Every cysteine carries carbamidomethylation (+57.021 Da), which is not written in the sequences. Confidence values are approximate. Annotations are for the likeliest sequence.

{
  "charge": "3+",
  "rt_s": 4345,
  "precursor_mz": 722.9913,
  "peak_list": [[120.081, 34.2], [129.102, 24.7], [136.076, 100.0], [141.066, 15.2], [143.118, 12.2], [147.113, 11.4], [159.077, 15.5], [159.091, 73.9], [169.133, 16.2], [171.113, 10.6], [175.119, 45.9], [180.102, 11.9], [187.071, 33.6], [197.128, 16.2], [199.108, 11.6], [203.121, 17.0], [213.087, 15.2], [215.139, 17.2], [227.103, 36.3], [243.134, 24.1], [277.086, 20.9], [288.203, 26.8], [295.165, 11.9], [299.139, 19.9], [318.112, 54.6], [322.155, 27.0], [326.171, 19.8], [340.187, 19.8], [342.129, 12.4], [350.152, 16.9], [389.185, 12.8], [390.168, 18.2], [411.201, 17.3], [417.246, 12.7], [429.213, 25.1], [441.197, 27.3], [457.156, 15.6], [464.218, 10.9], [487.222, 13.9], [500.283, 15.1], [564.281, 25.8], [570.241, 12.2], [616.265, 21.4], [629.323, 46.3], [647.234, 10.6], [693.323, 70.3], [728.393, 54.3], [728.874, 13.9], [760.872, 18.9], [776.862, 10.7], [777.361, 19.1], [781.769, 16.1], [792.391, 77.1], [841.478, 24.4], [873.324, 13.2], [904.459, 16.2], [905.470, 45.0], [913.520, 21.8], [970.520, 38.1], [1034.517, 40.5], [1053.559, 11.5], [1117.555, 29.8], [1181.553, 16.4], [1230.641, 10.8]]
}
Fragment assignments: y1 +R at 175.12; y2 +I at 288.20; y3 +E at 417.25; y4 +M(ox) at 564.28; y5 +E at 693.32; y6 +V at 792.39; y7 +L at 905.47; y8 +E at 1034.52; y9 +M(ox) at 1181.55; y12²⁺ +PEL at 760.87; b2 +AD at 187.07; b3 +M at 318.11; b6 +VDD at 647.23; b8 +PE at 873.32; y4-CH4SO at 500.28; y5-CH4SO at 629.32; y6-CH4SO at 728.39; y7-CH4SO at 841.48; y8-CH4SO at 970.52; y9-CH4SO at 1117.56; y10-CH4SO at 1230.64; y12-CH4SO²⁺ at 728.87; a2 at 159.08; int. PEL at 340.19; int. DPE at 342.13; int. ELM(ox) at 390.17; int. DDPE at 457.16; int. PELM(ox) at 487.22; int. PELM(ox)E at 616.27
Top hit: ADMVDDPELM(ox)ELVEM(ox)EIR
Estimated confidence: high
Modified residues: oxidation on M10 and oxidation on M15
Molecular formula: C89H147N21O35S3
Monoisotopic mass: 2165.9531 Da
Precursor mass error: -0.5 ppm
Cleavages seen: 13 of 17
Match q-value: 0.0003
Residues the ladder does not order: A1-D2, V4-D6, P7-E8

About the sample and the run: Protease for the digest: trypsin. Acquisition: HCD on Orbitrap Exploris 480.